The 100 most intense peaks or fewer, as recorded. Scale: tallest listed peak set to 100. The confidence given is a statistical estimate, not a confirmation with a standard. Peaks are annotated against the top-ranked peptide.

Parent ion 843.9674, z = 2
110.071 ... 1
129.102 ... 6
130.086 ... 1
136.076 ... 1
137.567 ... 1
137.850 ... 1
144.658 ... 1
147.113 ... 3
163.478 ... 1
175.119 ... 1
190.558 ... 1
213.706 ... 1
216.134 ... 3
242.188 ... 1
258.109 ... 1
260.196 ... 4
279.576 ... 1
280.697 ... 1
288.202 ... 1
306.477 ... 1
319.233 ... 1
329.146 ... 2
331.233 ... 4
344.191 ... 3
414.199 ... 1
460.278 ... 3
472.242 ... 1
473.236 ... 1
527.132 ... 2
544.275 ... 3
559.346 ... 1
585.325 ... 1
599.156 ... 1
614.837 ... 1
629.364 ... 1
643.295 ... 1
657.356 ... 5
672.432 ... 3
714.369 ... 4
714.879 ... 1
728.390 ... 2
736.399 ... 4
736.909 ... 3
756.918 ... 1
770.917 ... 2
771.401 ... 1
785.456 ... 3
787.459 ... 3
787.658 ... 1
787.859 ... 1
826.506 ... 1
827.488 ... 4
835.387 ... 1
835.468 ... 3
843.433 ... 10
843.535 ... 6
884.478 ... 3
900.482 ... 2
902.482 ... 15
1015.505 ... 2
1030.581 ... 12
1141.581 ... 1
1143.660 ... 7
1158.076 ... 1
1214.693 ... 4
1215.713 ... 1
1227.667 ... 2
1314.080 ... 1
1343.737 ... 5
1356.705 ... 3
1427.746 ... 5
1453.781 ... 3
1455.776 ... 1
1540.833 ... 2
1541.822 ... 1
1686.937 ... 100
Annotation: 147.113 [y1 +K]; 260.196 [y2 +L]; 331.233 [y3 +A]; 460.278 [y4 +E]; 559.346 [y5 +V]; 672.432 [y6 +L]; 787.459 [y7 +D]; 902.482 [y8 +N[Deamidated]]; 1030.581 [y9 +K]; 1143.660 [y10 +L]; 1214.693 [y11 +A]; 1343.737 [y12 +E]; 736.399 [y13++ +Q]; 216.134 [b2 +SK]; 344.191 [b3 +Q]; 473.236 [b4 +E]; 544.275 [b5 +A]; 657.356 [b6 +L]; 785.456 [b7 +K]; 900.482 [b8 +N[Deamidated]]; 1015.505 [b9 +D]; 1227.667 [b11 +LV]; 1356.705 [b12 +E]; 1427.746 [b13 +A]; 714.369 [b13++]; 1540.833 [b14 +L]; 770.917 [b14++]; 129.102 [y1-H2O]; 130.086 [y1-NH3]; 242.188 [y2-H2O]; 884.478 [y8-H2O]; 1453.781 [y13-H2O]; 629.364 [a6]; 835.468 [parent-NH3++]; 1686.937 [parent]; 258.109 [int(QE)]; 329.146 [int(QEA)]; 472.242 [int(LKN[Deamidated]D)]
Proposed sequence: SKQEALKN[Deamidated]DLVEALK
Confidence: 99%
Modified residues: deamidation on N8
Molecular formula: C73H127N19O26
Calculated mass: 1685.9200 Da
Mass error: +0.2 ppm
Explained intensity: 83%
Cleavages seen: 13 of 14
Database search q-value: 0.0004
Precursor neutral mass: 1685.920 Da

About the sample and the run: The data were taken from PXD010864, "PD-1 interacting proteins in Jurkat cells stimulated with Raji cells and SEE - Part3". Taxonomy: Homo sapiens. Experimental condition: strain: Jurkat T cells with Raji B cells; material: cell lysate; extract: Strep-Tactin affinity purification of PD-1 complexes. The digesting enzyme was trypsin. Spectrometer: Orbitrap Fusion Lumos. Charge deconvolution was applied to those fragments whose charge was readable.